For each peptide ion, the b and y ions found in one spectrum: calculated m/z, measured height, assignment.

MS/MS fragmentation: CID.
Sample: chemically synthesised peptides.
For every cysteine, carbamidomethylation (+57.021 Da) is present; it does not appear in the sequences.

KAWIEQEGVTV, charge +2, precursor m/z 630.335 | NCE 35
219.134 29 y2
375.224 2 y4
386.219 5 b3
471.738 1 b8^2+
499.303 17 b4
504.266 4 y5
521.272 7 b9^2+
571.796 57 b10^2+
756.404 6 b6
761.368 11 y7
874.452 4 y8
885.446 10 b7
942.468 4 b8
1041.536 100 b9
1060.531 2 y9
1142.584 4 b10

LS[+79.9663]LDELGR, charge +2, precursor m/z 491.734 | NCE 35
175.119 14 y1
232.140 13 y2
281.090 29 b2
295.151 11 y5^2+
345.224 20 y3
351.693 13 y6^2+
394.174 10 b3
435.192 86 y7^2+
474.267 100 y4
509.201 5 b4
589.294 68 y5
638.243 4 b5
702.378 67 y6
751.327 2 b6
808.349 9 b7
869.376 24 y7

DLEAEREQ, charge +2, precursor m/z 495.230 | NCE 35
147.076 17 y1
229.118 39 b2
276.119 8 y2
316.654 3 y5^2+
358.161 39 b3
381.175 31 y6^2+
422.196 25 b7^2+
429.198 33 b4
432.220 42 y3
437.717 17 y7^2+
558.241 31 b5
561.263 53 y4
632.300 100 y5
714.342 25 b6
761.342 72 y6
843.384 69 b7

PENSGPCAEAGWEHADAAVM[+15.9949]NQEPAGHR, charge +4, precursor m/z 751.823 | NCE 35
227.103 5 b2
269.148 8 y5^2+
312.178 4 y2
333.670 2 y6^2+
341.146 6 b3
352.494 2 y9^3+
369.199 5 y3
385.517 3 y10^3+
397.699 2 y7^2+
409.196 3 y11^3+
428.178 8 b4
432.875 2 y12^3+
440.236 7 y4
454.720 5 y8^2+
485.199 5 b5
494.897 4 y14^3+
528.238 19 y9^2+
537.289 100 y5
540.583 9 y15^3+
577.772 7 y10^2+
582.252 3 b6
583.597 5 y16^3+
613.291 11 y11^2+
645.624 11 y17^3+
648.809 11 y12^2+
664.631 9 y18^3+
666.332 45 y6
688.310 44 y19^3+
706.323 23 y13^2+
731.324 42 y20^3+
741.841 12 y14^2+
742.282 47 b7
761.804 6 b14^2+
794.390 14 y7
797.323 10 b15^2+
808.347 6 y22^3+
810.371 18 y15^2+
813.320 12 b8
840.698 48 y23^3+
854.836 18 b16^2+
859.705 51 y24^3+
874.892 17 y16^2+
888.715 18 y25^3+
890.355 20 b17^2+
908.433 30 y8
925.874 31 b18^2+
926.730 76 y26^3+
942.362 8 b9
944.057 20 b27^3+
967.932 19 y17^2+
969.744 13 y27^3+
975.408 60 b19^2+
996.443 26 y18^2+
1013.399 15 b10
1031.961 11 y19^2+
1048.925 10 b20^2+
1055.469 10 y9
1070.421 9 b11
1096.482 7 y20^2+
1105.947 12 b21^2+
1132.001 4 y21^2+
1154.537 2 y10
1169.976 4 b22^2+
1212.016 2 y22^2+
1225.574 5 y11
1234.498 14 b23^2+
1256.500 1 b12
1260.543 2 y23^2+
1289.053 2 y24^2+
1385.543 1 b13